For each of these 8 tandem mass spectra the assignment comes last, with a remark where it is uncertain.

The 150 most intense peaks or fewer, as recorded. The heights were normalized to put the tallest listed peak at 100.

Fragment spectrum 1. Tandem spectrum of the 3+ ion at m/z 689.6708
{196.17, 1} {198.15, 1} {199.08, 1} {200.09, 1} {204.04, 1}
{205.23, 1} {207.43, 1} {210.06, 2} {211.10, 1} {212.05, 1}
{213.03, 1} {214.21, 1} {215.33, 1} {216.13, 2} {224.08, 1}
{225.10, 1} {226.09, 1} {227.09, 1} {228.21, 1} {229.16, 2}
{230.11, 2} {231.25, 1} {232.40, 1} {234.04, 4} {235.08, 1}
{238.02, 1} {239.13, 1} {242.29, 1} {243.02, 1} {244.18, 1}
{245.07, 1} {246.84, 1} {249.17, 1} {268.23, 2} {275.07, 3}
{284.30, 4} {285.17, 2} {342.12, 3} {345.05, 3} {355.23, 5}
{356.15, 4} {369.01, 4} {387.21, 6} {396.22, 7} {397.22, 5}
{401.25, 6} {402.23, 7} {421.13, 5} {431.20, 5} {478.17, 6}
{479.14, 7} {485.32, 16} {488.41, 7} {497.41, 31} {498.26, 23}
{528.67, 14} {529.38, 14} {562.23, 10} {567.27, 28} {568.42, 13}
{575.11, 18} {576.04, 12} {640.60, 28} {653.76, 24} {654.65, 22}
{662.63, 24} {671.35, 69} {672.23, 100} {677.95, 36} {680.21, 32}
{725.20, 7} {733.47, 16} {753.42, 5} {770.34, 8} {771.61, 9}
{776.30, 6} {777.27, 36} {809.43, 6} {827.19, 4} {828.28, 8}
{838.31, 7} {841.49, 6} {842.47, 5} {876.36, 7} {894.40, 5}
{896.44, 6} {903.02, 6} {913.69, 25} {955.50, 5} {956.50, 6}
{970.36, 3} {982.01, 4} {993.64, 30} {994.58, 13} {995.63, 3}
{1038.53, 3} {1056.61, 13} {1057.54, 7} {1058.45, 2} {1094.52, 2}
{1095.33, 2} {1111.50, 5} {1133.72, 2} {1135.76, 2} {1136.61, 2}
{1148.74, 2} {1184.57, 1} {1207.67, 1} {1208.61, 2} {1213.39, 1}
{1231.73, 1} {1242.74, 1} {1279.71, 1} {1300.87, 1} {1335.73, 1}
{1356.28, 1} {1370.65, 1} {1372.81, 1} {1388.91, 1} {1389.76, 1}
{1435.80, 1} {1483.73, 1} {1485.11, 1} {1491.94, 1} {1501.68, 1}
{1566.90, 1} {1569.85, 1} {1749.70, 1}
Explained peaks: 355.23 is y3, 567.27 is y5, 680.21 is y6, 809.43 is y7, 896.44 is y8, 993.64 is y9, 497.41 is y9²⁺, 640.60 is y12²⁺, 733.47 is y14²⁺, 777.27 is y15²⁺, 913.69 is y18²⁺, 396.22 is b4-H2O, 671.35 is b7-H2O, 672.23 is b7-NH3, 770.34 is b8-H2O, 841.49 is b9-H2O, 955.50 is b10-H2O, 956.50 is b10-NH3, 478.17 is b10-H2O²⁺, 1056.61 is b11-H2O, 528.67 is b11-H2O²⁺, 568.42 is y5 13C, 994.58 is y9 13C, 1057.54 is b11-H2O 13C
First choice: QLGN[+0.9840]TSSVANTPSEIPDAHK [0.90]
Molecular formula: C86H139N25O34

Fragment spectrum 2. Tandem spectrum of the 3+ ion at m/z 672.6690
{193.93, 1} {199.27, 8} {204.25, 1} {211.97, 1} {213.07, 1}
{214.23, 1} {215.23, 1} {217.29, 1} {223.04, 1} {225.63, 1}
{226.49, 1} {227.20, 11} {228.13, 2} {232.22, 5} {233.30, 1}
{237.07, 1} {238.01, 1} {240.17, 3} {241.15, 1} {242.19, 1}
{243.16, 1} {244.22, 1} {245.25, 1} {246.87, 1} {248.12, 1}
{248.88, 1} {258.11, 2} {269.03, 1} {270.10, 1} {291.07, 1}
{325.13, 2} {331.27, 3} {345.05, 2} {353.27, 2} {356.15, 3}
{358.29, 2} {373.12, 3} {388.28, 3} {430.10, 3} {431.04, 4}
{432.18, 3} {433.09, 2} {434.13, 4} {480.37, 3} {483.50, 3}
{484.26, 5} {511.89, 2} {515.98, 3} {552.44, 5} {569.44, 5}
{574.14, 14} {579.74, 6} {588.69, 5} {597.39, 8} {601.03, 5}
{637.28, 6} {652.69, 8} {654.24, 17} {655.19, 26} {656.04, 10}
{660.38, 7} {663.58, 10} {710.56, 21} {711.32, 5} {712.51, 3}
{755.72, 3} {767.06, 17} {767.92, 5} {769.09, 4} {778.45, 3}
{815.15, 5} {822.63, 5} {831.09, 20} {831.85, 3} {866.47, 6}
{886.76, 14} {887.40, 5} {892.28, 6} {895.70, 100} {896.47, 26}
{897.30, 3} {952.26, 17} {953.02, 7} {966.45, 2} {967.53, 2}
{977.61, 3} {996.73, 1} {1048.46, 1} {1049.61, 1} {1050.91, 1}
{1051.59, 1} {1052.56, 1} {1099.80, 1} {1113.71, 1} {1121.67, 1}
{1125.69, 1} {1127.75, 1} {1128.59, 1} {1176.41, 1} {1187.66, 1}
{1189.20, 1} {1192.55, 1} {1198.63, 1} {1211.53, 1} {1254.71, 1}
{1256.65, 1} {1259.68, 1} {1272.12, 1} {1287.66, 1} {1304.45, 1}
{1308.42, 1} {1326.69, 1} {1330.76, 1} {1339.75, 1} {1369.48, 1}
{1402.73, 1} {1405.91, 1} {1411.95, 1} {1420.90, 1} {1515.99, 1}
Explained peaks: 388.28 is y3, 652.69 is y10²⁺, 710.56 is y11²⁺, 767.06 is y12²⁺, 831.09 is y13²⁺, 895.70 is y14²⁺, 952.26 is y15²⁺, 227.20 is b2, 356.15 is b3, 484.26 is b4, 597.39 is b5, 815.15 is b13²⁺, 199.27 is a2, 886.76 is y14-H2O²⁺ or y14-NH3²⁺
First choice: ILEQIDENWS[+27.9949]KEDLQK [0.60] or none of these [0.40]

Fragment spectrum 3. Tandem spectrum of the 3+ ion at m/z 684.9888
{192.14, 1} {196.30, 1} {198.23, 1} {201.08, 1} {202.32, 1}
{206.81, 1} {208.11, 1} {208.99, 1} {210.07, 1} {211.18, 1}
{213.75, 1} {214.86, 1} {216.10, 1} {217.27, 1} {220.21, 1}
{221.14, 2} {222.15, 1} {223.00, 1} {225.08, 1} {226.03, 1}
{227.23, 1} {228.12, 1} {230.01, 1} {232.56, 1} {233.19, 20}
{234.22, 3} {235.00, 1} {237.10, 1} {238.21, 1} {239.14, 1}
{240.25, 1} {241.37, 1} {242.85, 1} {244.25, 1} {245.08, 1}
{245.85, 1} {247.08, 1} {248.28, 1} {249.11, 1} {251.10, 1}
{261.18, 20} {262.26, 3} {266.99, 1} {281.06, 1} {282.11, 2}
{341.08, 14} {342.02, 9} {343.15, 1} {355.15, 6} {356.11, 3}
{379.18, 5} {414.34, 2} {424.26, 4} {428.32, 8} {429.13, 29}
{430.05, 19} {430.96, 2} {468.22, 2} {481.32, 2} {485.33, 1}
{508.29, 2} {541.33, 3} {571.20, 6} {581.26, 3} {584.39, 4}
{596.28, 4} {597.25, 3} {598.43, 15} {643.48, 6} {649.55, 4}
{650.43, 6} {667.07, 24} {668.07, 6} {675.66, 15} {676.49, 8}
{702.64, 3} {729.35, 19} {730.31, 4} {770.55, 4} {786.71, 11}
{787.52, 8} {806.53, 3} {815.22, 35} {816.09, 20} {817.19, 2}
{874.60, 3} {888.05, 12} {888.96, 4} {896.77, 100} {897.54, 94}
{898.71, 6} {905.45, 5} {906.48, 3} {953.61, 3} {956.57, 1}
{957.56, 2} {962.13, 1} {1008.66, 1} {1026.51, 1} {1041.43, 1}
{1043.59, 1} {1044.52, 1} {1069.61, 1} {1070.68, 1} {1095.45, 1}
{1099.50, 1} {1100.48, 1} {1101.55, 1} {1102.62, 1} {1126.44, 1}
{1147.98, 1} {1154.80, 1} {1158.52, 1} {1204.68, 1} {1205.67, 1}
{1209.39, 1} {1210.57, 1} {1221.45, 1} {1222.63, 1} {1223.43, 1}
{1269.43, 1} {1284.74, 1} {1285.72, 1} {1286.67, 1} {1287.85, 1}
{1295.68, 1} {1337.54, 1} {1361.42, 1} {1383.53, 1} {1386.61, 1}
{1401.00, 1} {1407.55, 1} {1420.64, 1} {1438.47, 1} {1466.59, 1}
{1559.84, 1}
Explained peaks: 414.34 is y4, 584.39 is y6, 643.48 is y13²⁺, 429.13 is y13³⁺, 729.35 is y15²⁺, 786.71 is y16²⁺, 815.22 is y17²⁺, 896.77 is y18²⁺, 598.43 is y18³⁺, 261.18 is b2, 424.26 is b3, 596.28 is b5, 806.53 is y17-H2O²⁺, 888.05 is y18-H2O²⁺, 233.19 is a2
First choice: FLYGDGN[+0.9840]GKGDNDN[+0.9840]GLGPLK [0.70] or FLYGDGN[+0.9840]GKGDN[+0.9840]DNGLGPLK [0.10] or FLYGDGNGKGDN[+0.9840]DN[+0.9840]GLGPLK [0.05]
The peaks do not settle the modification site.

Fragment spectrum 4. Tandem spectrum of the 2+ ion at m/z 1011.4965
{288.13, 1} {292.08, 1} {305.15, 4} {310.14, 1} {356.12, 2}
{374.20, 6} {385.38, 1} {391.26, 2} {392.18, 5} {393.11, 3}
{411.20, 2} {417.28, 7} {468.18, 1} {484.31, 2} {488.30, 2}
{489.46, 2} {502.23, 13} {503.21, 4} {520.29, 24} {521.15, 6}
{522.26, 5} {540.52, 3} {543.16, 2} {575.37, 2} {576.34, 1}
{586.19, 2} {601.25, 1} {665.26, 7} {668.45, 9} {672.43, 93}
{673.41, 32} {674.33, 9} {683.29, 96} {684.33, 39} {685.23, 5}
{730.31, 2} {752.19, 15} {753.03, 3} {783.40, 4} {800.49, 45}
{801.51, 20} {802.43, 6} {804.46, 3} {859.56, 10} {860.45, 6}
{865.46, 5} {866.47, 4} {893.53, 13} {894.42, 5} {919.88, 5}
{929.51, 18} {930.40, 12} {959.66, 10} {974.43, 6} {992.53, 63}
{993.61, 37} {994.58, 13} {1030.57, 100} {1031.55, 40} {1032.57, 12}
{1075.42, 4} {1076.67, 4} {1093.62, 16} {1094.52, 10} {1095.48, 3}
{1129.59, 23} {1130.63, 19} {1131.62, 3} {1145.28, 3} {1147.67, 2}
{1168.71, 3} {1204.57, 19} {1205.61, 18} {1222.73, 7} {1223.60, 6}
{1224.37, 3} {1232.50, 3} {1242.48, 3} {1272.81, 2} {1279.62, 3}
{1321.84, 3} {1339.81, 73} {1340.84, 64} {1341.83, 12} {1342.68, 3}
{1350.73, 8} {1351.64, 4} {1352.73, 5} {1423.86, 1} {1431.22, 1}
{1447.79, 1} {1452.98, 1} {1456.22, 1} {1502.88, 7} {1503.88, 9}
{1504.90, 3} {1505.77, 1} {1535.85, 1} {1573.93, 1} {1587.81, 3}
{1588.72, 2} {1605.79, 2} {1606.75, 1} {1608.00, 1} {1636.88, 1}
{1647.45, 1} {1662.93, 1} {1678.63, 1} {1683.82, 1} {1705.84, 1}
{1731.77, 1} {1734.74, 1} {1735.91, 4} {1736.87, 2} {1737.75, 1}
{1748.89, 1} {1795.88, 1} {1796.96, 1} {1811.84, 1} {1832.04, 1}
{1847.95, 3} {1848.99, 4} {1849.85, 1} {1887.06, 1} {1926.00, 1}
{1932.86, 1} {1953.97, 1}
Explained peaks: 417.28 is y3, 488.30 is y4, 575.37 is y5, 672.43 is y6, 800.49 is y7, 929.51 is y8, 1030.57 is y9, 1129.59 is y10, 1339.81 is y12, 1502.88 is y13, 752.19 is y13²⁺, 859.56 is y15²⁺, 305.15 is b2, 392.18 is b3, 520.29 is b4, 683.29 is b5, 893.53 is b7, 992.53 is b8, 1093.62 is b9, 1222.73 is b10, 1350.73 is b11, 1605.79 is b14, 1847.95 is b16, 783.40 is y7-NH3, 1321.84 is y12-H2O, 374.20 is b3-H2O, 502.23 is b4-H2O, 665.26 is b5-H2O, 974.43 is b8-H2O, 1076.67 is b9-NH3, 1204.57 is b10-H2O, 1587.81 is b14-H2O, 865.46 is a7, 521.15 is b4 13C, 673.41 is y6 13C, 684.33 is b5 13C, 801.51 is y7 13C, 894.42 is b7 13C, 930.40 is y8 13C, 993.61 is b8 13C, 1031.55 is y9 13C, 1094.52 is b9 13C, 1130.63 is y10 13C, 1223.60 is b10 13C, 1340.84 is y12 13C, 1351.64 is b11 13C, 1606.75 is b14 13C, 1848.99 is b16 13C
First choice: [+27.9949]-FESQYPIVTEQPSAEIR [0.90]
Molecular formula: C90H136N22O31
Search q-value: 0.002

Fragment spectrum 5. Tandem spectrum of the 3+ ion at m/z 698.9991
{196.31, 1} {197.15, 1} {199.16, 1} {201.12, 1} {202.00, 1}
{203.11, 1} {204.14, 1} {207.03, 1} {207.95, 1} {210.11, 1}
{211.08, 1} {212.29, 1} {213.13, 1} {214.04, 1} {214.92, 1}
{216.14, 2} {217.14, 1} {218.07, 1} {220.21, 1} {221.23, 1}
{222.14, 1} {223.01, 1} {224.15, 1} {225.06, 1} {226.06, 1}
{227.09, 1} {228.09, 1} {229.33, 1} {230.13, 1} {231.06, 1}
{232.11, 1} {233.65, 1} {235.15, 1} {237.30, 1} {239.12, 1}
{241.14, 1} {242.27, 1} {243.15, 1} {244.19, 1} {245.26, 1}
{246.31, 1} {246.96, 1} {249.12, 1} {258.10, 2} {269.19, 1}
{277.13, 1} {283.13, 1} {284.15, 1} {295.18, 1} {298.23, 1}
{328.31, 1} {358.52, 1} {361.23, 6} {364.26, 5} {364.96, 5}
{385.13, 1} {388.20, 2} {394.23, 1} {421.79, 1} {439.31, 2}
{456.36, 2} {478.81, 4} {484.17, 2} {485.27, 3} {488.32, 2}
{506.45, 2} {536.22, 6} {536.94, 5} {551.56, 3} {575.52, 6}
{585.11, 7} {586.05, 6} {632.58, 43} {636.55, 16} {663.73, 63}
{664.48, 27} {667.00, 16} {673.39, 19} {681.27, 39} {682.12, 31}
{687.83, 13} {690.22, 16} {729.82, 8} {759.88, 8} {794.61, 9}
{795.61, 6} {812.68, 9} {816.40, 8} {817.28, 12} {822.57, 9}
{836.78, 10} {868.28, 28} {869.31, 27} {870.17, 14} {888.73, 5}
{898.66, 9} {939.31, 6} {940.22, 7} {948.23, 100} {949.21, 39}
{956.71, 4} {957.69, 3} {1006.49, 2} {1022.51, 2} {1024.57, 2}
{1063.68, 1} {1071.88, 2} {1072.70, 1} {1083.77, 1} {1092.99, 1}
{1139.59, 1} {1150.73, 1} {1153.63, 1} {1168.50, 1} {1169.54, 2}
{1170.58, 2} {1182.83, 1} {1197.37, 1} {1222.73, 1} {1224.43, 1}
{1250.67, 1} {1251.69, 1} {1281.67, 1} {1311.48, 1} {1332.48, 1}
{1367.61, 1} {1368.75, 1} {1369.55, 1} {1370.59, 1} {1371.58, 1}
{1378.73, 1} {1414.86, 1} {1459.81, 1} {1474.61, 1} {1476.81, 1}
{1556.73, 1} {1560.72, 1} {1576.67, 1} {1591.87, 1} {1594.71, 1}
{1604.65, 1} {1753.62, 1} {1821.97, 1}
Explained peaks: 364.26 is y6²⁺, 956.71 is y8, 478.81 is y8²⁺, 536.22 is y9²⁺, 729.82 is y12²⁺, 794.61 is y13²⁺, 868.28 is y14²⁺, 948.23 is y15²⁺, 632.58 is y15³⁺, 361.23 is b3, 1024.57 is b8, 957.69 is y8 13C
First choice: SIC[+57.0215]FENC[+57.0215]LN[+0.9840]NDPEILKK [0.85] or SIC[+57.0215]FENC[+57.0215]LNN[+0.9840]DPEILKK [0.10]
The peaks do not settle the modification site.
Molecular formula: C89H143N23O31S2
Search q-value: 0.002

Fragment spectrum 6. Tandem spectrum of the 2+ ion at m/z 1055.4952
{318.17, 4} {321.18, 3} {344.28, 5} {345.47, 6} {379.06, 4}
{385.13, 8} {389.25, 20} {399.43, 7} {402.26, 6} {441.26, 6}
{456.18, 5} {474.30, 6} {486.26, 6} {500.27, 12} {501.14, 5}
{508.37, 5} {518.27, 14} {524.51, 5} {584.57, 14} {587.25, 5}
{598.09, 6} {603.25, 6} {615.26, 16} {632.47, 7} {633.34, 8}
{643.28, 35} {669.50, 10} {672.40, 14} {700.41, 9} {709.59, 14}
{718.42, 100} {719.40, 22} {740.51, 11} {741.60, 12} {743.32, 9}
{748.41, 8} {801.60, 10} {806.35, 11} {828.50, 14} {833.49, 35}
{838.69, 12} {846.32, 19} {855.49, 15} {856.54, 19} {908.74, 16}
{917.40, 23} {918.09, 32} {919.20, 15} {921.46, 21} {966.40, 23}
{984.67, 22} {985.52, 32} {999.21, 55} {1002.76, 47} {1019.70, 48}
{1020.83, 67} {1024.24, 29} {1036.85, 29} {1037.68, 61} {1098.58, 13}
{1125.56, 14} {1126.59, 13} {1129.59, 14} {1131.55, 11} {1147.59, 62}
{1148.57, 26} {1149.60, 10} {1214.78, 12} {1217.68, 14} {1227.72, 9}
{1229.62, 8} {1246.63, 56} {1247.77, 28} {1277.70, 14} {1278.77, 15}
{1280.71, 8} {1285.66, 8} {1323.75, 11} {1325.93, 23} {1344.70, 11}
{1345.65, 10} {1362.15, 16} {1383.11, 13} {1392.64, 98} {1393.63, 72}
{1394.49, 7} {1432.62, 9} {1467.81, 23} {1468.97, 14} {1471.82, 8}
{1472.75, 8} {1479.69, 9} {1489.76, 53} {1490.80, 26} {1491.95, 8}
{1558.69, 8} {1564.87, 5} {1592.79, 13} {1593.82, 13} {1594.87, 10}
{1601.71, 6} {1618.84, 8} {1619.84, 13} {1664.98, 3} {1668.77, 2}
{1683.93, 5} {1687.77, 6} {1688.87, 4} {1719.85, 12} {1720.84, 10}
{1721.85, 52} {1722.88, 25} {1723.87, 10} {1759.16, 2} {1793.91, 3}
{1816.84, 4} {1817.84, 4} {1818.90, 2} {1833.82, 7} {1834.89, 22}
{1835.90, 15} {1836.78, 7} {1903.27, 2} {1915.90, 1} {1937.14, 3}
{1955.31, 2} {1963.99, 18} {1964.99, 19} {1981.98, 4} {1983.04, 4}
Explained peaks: 389.25 is y3, 518.27 is y4, 718.42 is y6, 833.49 is y7, 1147.59 is y9, 1246.63 is y10, 1345.65 is y11, 1432.62 is y12, 1489.76 is y13, 1618.84 is y14, 1719.85 is y15, 1833.82 is y16, 917.40 is y16²⁺, 999.21 is y17²⁺, 1277.70 is b11, 1392.64 is b12, 1479.69 is b13, 1592.79 is b14, 1721.85 is b15, 1834.89 is b16, 1963.99 is b17, 700.41 is y6-H2O, 1129.59 is y9-H2O, 1229.62 is y10-NH3, 1601.71 is y14-NH3, 474.30 is b4-H2O, 603.25 is b5-H2O, 748.41 is b7-NH3, 1098.58 is a10, 719.40 is y6 13C, 1148.57 is y9 13C, 1247.77 is y10 13C, 1393.63 is b12 13C, 1490.80 is y13 13C, 1593.82 is b14 13C, 1720.84 is y15 13C, 1722.88 is b15 13C, 1835.90 is b16 13C, 1964.99 is b17 13C
First choice: IYNTEGSVVYEDSLELEK plus a sodium ion in place of a proton (+21.982 Da), site not determined [0.90]

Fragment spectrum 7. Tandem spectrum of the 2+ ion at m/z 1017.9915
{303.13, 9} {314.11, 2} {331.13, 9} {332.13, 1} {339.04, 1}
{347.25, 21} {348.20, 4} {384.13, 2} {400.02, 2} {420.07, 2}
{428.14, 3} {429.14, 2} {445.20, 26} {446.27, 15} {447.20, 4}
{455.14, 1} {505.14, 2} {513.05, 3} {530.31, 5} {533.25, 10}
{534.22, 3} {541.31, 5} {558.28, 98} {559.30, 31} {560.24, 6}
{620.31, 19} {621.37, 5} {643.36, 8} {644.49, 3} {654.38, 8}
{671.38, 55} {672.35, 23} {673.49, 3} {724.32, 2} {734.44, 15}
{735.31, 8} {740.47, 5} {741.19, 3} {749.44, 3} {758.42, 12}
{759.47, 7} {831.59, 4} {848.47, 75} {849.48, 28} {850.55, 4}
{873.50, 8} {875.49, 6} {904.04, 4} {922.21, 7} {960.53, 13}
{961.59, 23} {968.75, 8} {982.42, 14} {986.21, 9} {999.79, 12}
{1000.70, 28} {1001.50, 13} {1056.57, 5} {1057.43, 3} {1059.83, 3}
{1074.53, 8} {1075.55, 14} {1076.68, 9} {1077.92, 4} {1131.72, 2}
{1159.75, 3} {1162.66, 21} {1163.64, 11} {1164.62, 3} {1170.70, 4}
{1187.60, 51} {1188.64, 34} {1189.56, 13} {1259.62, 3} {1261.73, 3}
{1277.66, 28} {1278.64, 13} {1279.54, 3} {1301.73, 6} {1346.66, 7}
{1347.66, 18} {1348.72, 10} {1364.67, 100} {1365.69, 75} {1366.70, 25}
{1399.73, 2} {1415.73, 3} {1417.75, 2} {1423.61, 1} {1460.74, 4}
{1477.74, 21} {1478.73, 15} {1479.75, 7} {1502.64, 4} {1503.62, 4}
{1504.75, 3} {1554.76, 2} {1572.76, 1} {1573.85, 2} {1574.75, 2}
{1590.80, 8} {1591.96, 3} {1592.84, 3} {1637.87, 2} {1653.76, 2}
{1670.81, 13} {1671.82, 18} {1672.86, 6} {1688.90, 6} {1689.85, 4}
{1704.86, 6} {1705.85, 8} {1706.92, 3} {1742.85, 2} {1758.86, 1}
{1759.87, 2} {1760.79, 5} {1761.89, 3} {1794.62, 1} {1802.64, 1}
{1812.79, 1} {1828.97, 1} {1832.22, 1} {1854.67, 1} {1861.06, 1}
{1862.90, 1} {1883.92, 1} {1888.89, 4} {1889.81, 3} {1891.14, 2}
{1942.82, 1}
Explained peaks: 347.25 is y3, 446.27 is y4, 533.25 is y5, 620.31 is y6, 734.44 is y7, 848.47 is y8, 961.59 is y9, 1075.55 is y10, 1162.66 is y11, 1277.66 is y12, 1364.67 is y13, 1477.74 is y14, 1590.80 is y15, 1704.86 is y16, 331.13 is b2, 445.20 is b3, 558.28 is b4, 671.38 is b5, 758.42 is b6, 873.50 is b7, 960.53 is b8, 1074.53 is b9, 1187.60 is b10, 1301.73 is b11, 1415.73 is b12, 1502.64 is b13, 1688.90 is b15, 1759.87 is b16, 1888.89 is b17, 1259.62 is y12-H2O, 1346.66 is y13-H2O, 1347.66 is y13-NH3, 1460.74 is y14-NH3, 314.11 is b2-NH3, 428.14 is b3-NH3, 541.31 is b4-NH3, 654.38 is b5-NH3, 740.47 is b6-H2O, 1056.57 is b9-H2O, 1170.70 is b10-NH3, 1670.81 is b15-H2O, 1671.82 is b15-NH3, 1742.85 is b16-NH3, 303.13 is a2, 530.31 is a4, 643.36 is a5, 447.20 is y4 13C, 534.22 is y5 13C, 559.30 is b4 13C, 621.37 is y6 13C, 672.35 is b5 13C, 735.31 is y7 13C, 759.47 is b6 13C, 849.48 is y8 13C, 1076.68 is y10 13C, 1163.64 is y11 13C, 1188.64 is b10 13C, 1278.64 is y12 13C, 1348.72 is y13-NH3 13C, 1365.69 is y13 13C, 1478.73 is y14 13C, 1503.62 is b13 13C, 1591.96 is y15 13C, 1672.86 is b15-NH3 13C, 1689.85 is b15 13C, 1705.85 is y16 13C, 1889.81 is b17 13C
First choice: [+57.0215]-C[+57.0215]LNLISDSNINNSSVAEK [0.75] or none of these [0.25]

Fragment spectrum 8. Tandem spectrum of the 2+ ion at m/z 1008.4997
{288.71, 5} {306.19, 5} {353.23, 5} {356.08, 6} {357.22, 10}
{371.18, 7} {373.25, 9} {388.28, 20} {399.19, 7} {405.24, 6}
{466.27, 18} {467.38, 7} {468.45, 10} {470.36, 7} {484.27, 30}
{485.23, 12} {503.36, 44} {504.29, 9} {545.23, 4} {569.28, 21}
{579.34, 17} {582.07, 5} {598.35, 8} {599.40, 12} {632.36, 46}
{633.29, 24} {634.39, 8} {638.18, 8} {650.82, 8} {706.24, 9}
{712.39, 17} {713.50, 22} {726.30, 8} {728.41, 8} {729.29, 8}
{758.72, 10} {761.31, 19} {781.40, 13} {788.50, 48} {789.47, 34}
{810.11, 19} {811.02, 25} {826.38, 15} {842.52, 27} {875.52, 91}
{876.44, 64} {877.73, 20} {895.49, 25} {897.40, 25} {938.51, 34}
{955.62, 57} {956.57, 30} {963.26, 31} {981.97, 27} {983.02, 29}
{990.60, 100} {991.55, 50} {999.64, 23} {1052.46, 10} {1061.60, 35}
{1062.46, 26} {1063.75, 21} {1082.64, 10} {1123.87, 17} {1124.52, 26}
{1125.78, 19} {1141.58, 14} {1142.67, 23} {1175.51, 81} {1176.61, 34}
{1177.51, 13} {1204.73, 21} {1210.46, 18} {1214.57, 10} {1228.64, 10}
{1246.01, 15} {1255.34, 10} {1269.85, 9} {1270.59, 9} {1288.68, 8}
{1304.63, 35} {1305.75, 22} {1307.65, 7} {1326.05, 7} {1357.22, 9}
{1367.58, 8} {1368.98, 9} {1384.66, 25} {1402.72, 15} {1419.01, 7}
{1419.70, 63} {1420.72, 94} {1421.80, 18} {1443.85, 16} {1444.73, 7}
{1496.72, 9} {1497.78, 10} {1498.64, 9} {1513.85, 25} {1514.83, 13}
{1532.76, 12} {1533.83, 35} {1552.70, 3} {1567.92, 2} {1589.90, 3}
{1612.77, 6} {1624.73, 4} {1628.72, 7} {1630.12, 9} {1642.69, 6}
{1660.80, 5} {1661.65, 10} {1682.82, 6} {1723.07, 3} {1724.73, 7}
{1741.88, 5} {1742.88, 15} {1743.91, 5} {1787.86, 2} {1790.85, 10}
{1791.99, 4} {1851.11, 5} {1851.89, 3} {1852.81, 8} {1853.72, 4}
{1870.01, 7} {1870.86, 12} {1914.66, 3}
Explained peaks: 388.28 is y3, 503.36 is y4, 632.36 is y5, 788.50 is y6, 875.52 is y7, 1061.60 is y8, 1175.51 is y9, 1304.63 is y10, 1419.70 is y11, 1532.76 is y12, 1660.80 is y13, 895.49 is y14²⁺, 484.27 is b4, 712.39 is b6, 955.62 is b8, 1141.58 is b9, 1228.64 is b10, 1384.66 is b11, 1513.85 is b12, 1628.72 is b13, 1741.88 is b14, 1870.01 is b15, 466.27 is b4-H2O, 938.51 is b8-NH3, 1124.52 is b9-NH3, 1496.72 is b12-NH3, 579.34 is b5-H2O or y9-H2O²⁺, 999.64 is p-H2O²⁺, 485.23 is b4 13C, 504.29 is y4 13C, 633.29 is y5 13C, 876.44 is y7 13C, 956.57 is b8 13C, 1062.46 is y8 13C, 1176.61 is y9 13C, 1305.75 is y10 13C, 1497.78 is b12-NH3 13C, 1514.83 is b12 13C
First choice: ILEQIDENWSK[+27.9949]EDLQK [0.90]
Molecular formula: C88H138N22O32
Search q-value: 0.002

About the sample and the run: This sample is of Saccharomyces cerevisiae origin. The enzyme used for digestion was trypsin. Note that the instrument was Orbitrap Fusion. Fragment tolerance: 0.5 m/z.